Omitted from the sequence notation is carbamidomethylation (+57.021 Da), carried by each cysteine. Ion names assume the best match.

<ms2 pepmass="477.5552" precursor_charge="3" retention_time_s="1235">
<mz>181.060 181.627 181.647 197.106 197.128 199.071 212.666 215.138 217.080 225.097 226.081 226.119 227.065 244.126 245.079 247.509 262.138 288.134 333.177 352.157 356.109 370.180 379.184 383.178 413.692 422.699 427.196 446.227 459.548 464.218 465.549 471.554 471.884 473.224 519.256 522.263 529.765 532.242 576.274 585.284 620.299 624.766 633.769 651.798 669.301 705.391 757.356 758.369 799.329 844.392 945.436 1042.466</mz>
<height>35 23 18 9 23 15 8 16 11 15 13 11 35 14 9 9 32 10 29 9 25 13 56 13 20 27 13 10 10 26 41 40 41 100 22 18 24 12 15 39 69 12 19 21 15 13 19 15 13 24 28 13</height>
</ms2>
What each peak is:
int LT-H2O: 197.128
int LT: 215.138
int SH: 225.097
b2-H2O+: 226.081
b2-NH3+: 227.065
y2-H2O+: 244.126
y2+: 262.138
int TW: 288.134
y3+: 333.177
b3-NH3+: 356.109
y6-H2O++: 370.180
y6++: 379.184
y7-H2O++: 413.692
y7++: 422.699
y8-H2O++: 464.218
parent-H2O+++: 471.554
parent-NH3+++: 471.884
y8++: 473.224
y4+: 519.256
y9++: 529.765
y10-H2O++: 585.284
y5+: 620.299
b11-H2O++: 633.769
y11++: 651.798
y6+: 757.356
y7+: 844.392
y8+: 945.436
Peptide: QDELTSHTWADK, probability 99%
Modifications: none | Elemental formula: C61H91N17O23 | Calculated mass: 1429.6474 Da | Mass error: -2.5 ppm | Backbone bonds with an ion: 9 of 11 | Neutral mass: 1429.644 Da

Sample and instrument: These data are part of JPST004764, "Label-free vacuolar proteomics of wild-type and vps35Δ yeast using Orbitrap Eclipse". organism=Saccharomyces cerevisiae. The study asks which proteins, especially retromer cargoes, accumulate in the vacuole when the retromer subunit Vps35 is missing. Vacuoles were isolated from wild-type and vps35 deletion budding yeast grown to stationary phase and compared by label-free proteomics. Recorded for this sample: strain: BY4741; material: isolated vacuoles; genotype: vps35 deletion; time: stationary phase. The proteins were cleaved with trypsin. Fragmentation: HCD; instrument: Orbitrap Eclipse.